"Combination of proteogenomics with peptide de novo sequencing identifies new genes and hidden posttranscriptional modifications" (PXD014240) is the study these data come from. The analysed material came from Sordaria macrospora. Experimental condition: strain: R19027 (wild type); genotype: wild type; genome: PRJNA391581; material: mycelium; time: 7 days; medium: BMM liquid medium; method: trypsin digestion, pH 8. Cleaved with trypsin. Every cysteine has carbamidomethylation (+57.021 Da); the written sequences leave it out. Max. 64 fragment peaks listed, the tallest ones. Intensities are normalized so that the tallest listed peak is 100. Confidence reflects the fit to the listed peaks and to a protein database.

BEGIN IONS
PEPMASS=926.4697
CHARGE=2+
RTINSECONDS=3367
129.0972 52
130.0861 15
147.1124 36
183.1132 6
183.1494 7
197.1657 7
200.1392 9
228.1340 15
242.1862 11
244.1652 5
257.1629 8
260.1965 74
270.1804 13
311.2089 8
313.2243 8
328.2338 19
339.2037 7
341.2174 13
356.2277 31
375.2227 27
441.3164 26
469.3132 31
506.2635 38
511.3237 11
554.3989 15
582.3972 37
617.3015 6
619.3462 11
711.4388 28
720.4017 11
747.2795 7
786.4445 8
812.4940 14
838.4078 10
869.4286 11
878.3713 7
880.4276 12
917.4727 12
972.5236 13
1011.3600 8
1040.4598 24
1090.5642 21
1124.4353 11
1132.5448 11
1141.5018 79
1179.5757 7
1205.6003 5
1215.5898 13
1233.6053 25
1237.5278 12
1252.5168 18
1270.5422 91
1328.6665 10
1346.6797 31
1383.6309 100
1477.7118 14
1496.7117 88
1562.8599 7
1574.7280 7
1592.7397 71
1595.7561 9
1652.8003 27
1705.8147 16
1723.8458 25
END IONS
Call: KAGVLLETCCTIMDLK, probability 99%
Chemical formula: C78H138N20O25S3
Theoretical neutral mass: 1850.9304 Da
Precursor mass error: -3.0 ppm
Bonds covered: 15 of 15
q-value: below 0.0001
From protein: CRAL-TRIO domain-containing protein (SMACR_03703, A0A8S9A4I2)
Organism: Sordaria macrospora
Peak annotations:
y1-NH3 130.0861
y1 147.1124
b2-NH3 183.1132
b2 200.1392
int AGV 228.1340
y2-H2O 242.1862
b3 257.1629
y2 260.1965
int GVL 270.1804
a4 328.2338
b4-NH3 339.2037
int AGVL 341.2174
b4 356.2277
y3 375.2227
a5 441.3164
b5 469.3132
y4 506.2635
a6 554.3989
b6 582.3972
b11^2+ 617.3015
y5 619.3462
b7 711.4388
y6 720.4017
b8 812.4940
y7 880.4276
precursor-H2O^2+ 917.4727
b9 972.5236
y8 1040.4598
b10 1132.5448
y9 1141.5018
a11 1205.6003
b11-H2O 1215.5898
b11 1233.6053
y10 1270.5422
b12-H2O 1328.6665
b12 1346.6797
y11 1383.6309
b13 1477.7118
y12 1496.7117
b14-H2O 1574.7280
b14 1592.7397
y14 1652.8003
b15 1705.8147
y15 1723.8458